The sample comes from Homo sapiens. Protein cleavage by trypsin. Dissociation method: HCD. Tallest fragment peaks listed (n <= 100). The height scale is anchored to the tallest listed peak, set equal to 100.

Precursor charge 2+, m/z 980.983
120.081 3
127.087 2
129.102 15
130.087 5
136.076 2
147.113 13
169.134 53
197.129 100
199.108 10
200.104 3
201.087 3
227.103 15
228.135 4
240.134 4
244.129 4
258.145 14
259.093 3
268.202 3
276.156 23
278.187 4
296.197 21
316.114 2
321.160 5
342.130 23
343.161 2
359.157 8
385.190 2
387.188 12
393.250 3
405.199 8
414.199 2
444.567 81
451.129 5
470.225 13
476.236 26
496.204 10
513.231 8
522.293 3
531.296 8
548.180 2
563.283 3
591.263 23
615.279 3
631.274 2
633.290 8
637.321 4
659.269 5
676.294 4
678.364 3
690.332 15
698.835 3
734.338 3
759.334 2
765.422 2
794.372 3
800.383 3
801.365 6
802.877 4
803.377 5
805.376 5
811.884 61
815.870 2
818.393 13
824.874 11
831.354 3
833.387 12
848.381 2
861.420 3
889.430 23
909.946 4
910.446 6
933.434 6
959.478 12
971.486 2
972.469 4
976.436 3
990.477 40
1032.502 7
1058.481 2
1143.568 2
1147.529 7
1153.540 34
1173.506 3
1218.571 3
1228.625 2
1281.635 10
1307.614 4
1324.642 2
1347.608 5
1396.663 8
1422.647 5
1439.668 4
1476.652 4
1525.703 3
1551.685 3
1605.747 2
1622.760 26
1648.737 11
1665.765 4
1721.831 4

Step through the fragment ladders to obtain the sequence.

Precursor record: m/z 980.983 | charge 2+ | neutral mass 1959.951 Da.

Series: y; read from: C-terminus; start: water plus a proton (19.018):
y1 147.113: +128.095 = K
y2 276.156: +129.043 = E
y3 405.199: +129.043 = E
y4 476.236: +71.037 = A
y5 591.263: +115.027 = D
y6 690.332: +99.069 = V
y7 818.393: +128.061 = Q
y8 889.430: +71.037 = A
y9 990.477: +101.047 = T
y10 1153.540: +163.063 = Y
y11 1281.635: +128.095 = K
y12 1396.663: +115.028 = D
y13 1525.703: +129.040 = E
y14 1622.760: +97.057 = P
y15 1721.831: +99.071 = V
From the end of the y ladder to the whole peptide (MH+): 239.13 = an unassigned stretch

The b ions, taken from the N-terminus, build up from a proton (1.007):
b? 240.134: +239.127 = an unassigned stretch
b? 971.486: +731.352 = an unassigned stretch
b? 1143.568: +172.082 = possibly A + T (order not shown)

The steps fix {239.127}VPEDKYTAQVDAEEK, where a mass stands for residues that they leave open.

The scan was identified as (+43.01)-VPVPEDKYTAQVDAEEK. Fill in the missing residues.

Gap 239.127 -> (+43.01)-VP (239.127)
Peptide mass: 1959.943 Da (calculated).

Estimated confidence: probable, 95%
Peak labels:
129.102 → y1-H2O
130.087 → y1-NH3
136.076 → Y immonium
147.113 → y1
169.134 → int. PV-CO
197.129 → int. PV
199.108 → int. PE-CO
200.104 → int. AQ
201.087 → int. AE
227.103 → int. PE
228.135 → int. QV
240.134 → b2
244.129 → int. DK
258.145 → y2-H2O
259.093 → int. EE
276.156 → y2
316.114 → int. DAE
342.130 → int. PED
343.161 → int. QVD
387.188 → y3-H2O
405.199 → y3
414.199 → int. AQVD
470.225 → int. PEDK
476.236 → y4
563.283 → b10-H2O^2
591.263 → y5
633.290 → int. PEDKY
690.332 → y6
698.835 → y12^2
734.338 → int. PEDKYT
800.383 → y7-H2O
801.365 → y7-NH3
802.877 → y14-H2O^2
803.377 → y14-NH3^2
811.884 → y14^2
818.393 → y7
861.420 → y15^2
889.430 → y8
909.946 → y16^2
910.446 → y16^2 isotope
971.486 → b8
972.469 → precursor-NH3^2
990.477 → y9
1143.568 → b10
1153.540 → y10
1281.635 → y11
1396.663 → y12
1525.703 → y13
1622.760 → y14
1721.831 → y15